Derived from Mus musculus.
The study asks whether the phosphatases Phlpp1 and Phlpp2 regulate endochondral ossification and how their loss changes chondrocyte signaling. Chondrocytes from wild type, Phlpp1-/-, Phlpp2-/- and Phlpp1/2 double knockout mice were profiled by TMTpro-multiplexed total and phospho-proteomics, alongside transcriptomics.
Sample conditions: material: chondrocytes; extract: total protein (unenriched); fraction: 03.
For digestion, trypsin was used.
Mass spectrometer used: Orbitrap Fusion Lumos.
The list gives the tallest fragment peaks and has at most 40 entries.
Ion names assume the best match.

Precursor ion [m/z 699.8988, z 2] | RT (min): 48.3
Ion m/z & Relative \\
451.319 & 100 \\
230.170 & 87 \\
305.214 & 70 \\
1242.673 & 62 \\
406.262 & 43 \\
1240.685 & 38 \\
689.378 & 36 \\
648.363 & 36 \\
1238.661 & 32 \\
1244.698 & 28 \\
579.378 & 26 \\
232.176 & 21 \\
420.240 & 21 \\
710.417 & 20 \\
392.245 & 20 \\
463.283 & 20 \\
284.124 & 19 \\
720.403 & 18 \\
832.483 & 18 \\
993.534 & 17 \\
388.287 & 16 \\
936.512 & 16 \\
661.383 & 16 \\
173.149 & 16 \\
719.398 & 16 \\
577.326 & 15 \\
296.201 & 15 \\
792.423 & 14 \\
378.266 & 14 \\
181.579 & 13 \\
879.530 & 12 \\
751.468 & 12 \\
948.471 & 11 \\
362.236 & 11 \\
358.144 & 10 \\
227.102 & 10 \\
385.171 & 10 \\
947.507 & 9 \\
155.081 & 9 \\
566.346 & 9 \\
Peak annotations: y1 at 451.319, cleaved tag at 305.214, b1 at 406.262, b4 at 689.378, y2 at 579.378, y3 at 710.417, b2 at 463.283, internal-GPE at 284.124, y6 at 993.534, y5 at 936.512, a4 at 661.383, a1 at 378.266, b6 at 948.471, internal-PEM at 358.144
First choice: [TMTpro]-TGPEMQK[TMTpro]
Confidence in the match: 0.99
Modifications: a TMTpro tag on the N-terminus and a TMTpro tag on K7; Molecular formula: C48[13C]14H105N11[15N]4O18S; Explained intensity: 42%; Bonds covered: 5 of 6; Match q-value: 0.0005; Species: Mus musculus; Observed mass: 1397.783 Da